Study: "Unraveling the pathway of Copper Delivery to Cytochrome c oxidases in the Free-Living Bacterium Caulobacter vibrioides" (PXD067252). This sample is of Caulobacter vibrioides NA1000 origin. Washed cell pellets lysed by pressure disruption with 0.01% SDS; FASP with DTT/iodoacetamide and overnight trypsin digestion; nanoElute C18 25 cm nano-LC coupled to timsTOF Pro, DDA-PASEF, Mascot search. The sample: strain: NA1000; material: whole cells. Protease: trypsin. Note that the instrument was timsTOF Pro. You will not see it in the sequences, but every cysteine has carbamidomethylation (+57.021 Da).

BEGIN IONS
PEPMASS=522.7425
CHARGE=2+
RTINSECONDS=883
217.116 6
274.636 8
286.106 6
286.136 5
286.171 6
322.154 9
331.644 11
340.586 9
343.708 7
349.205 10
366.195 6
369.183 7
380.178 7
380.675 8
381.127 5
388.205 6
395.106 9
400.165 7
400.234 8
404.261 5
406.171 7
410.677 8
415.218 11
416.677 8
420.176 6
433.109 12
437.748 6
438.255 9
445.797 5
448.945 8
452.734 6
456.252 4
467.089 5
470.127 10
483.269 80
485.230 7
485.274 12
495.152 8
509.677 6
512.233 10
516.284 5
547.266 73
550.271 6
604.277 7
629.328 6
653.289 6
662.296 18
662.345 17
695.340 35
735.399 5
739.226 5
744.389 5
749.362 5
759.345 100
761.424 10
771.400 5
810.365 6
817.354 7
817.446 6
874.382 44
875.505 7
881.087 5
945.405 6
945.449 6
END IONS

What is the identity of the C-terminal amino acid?
R, that is, arginine.

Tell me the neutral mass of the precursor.
Multiplying (m/z − 1.00728) by 2 gives a neutral mass of 1043.470 Da.

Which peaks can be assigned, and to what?
759.345 (y6); 483.269 (y4-CH4SO); 547.266 (y4); 874.382 (y7); 662.296 (y5); 331.644 (y5++); 322.154 (y2); 380.178 (y6++); 945.405 (y8); 286.136 (b3)

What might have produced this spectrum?
VADPDPQM(ox)R (0.99)

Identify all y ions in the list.
y2, y4, y5, y6, y7 and y8.

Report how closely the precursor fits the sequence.
-0.1 ppm, based on a calculated m/z of 522.7426.

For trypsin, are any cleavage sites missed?
No.

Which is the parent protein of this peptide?
Sensor protein DivL (divL, Q9RQQ9), residues 475 to 483.